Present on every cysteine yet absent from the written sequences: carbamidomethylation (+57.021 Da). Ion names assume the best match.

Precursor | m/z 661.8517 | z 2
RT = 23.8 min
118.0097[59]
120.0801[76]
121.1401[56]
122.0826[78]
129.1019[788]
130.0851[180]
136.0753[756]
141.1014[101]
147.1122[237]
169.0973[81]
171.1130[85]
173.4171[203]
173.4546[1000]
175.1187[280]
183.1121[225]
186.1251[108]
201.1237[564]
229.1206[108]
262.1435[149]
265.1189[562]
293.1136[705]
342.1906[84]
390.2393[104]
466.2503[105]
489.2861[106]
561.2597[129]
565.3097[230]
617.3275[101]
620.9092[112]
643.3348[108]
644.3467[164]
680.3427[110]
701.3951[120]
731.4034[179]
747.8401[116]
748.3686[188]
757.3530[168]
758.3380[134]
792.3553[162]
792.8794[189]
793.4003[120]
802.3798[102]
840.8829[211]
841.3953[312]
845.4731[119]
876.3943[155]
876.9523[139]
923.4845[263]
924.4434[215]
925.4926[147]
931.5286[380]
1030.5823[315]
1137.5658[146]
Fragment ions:
  147.11 y1 +K
  262.14 y2 +D
  390.24 y3 +K
  731.40 y6 +NNI
  931.53 y8 +SL
  1030.58 y9 +V
  293.11 b2 +YE
  129.10 y1-H2O
  130.09 y1-NH3
  802.38 b7-H2O
  265.12 a2
  136.08 Imm-Y
Peptide: YEVSLNNIKDK - very high, 99%
Mods: none
Formula: C58H95N15O20
Bond coverage: 6 of 10
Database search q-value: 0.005
Organism: Fusobacterium nucleatum
Residues the ladder does not order: Y1-E2, S4-L5, N6-I8

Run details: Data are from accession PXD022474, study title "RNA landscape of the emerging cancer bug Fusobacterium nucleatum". Sample: Fusobacterium nucleatum subsp. nucleatum ATCC 23726. Digestion was done with trypsin. Fragmentation: HCD; instrument: Orbitrap Fusion.